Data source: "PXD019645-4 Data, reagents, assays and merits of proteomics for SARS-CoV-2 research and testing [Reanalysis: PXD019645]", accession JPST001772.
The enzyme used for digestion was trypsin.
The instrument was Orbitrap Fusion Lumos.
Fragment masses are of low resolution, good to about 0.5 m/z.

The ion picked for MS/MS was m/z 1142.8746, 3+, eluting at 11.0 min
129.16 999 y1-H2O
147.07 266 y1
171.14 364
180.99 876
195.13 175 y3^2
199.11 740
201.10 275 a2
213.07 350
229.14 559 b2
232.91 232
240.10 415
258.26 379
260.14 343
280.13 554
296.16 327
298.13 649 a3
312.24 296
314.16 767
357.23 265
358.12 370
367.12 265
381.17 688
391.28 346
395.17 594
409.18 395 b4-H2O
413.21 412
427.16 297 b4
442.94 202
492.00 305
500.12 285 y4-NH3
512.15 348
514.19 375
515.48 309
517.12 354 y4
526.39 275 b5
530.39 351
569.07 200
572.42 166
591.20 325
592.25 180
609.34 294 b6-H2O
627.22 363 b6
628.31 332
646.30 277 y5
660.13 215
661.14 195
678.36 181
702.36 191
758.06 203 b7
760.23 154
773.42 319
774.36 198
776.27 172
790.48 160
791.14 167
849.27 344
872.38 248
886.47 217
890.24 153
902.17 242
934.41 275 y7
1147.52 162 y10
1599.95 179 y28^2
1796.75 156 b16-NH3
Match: IDPTVTMMQVEEKPDVTYSDVGGC(+57.02)KEQIEK, 90%
Modifications: carbamidomethylation on C24; Molecular formula: C145H236N36O53S3; Calculated mass: 3425.6041 Da; Mass error: -0.6 ppm; Explained intensity: 30%; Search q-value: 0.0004; Measured neutral mass: 3425.602 Da; Residues whose order the peaks leave open: I1-D2, P3-T4, M8-D20, V21-G23, C24-K25, I28-E29